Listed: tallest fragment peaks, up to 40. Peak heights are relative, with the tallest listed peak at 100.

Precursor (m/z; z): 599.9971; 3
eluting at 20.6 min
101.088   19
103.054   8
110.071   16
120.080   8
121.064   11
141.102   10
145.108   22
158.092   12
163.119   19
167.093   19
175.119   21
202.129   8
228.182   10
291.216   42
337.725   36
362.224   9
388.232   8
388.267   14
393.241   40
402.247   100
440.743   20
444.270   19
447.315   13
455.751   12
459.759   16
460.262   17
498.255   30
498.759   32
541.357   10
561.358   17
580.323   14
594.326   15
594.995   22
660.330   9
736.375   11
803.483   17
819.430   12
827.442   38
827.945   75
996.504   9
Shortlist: {"[iTRAQ4plex]-NK[iTRAQ4plex]YE[Carbamidomethyl]DEINK[iTRAQ4plex]R": "more likely than not, 70%"}
Matched peaks: 175.119 y1+, 447.315 y2+, 561.358 y3+, 337.725 y4++, 803.483 y5+, 402.247 y5++, 459.759 y6++, 440.743 b4++, 498.255 b5++, 158.092 y1-NH3+, 393.241 y5-H2O++, 594.326 p-NH3+++, 145.108 cleaved tag, 460.262 y6++ isotope, 498.759 b5++ isotope

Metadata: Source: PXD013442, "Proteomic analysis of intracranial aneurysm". The biological source of the sample is Homo sapiens. Sample details: material: brain vessel tissue; groups in itraq mix: control and three intracranial aneurysm subgroups (pooled). The peptides come from proteins digested with trypsin. Instrument and fragmentation method: LTQ Orbitrap, HCD.